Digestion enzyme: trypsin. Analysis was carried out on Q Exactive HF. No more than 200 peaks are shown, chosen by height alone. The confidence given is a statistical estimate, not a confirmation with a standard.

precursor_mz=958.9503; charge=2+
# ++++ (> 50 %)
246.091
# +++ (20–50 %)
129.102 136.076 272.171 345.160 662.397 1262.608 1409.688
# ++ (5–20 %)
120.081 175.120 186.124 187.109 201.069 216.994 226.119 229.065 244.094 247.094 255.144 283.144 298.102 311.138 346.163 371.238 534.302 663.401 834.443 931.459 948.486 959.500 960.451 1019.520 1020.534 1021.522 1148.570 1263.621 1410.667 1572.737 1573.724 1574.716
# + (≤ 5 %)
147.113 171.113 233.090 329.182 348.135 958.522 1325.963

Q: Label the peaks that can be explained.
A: y1 +R = 175.120, y2 +P = 272.171, y3 +V = 371.238, y4 +Y = 534.302, y5 +K = 662.397, y7 +GD = 834.443, y8 +N = 948.486, y9 +A = 1019.520, y10 +E = 1148.570, y11 +N = 1262.608, y12 +F = 1409.688, y13 +Y = 1572.737, b2 +MN = 246.091, b3 +V = 345.160, y2-17 = 255.144, y8-17 = 931.459, b2-17 = 229.065, internal-NE = 244.094, internal-YF-28 = 283.144, internal-YF = 311.138, immonium F = 120.081, immonium Y = 136.076, b2 13C = 247.094, b3 13C = 346.163, y5 13C = 663.401, y11 13C = 1263.621

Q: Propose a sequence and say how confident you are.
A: MNVYFNEANGDKYVPR (99%)

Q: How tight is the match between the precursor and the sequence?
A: Calculation gives m/z 958.9516, hence an error of -1.4 ppm.

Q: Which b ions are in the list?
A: b2 and b3.

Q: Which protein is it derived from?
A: Tubulin beta chain (IFM46972_07774, A0A8H3P4N9, Aspergillus udagawae), residues 67 to 82 (not unique: other genes encoding it, 17).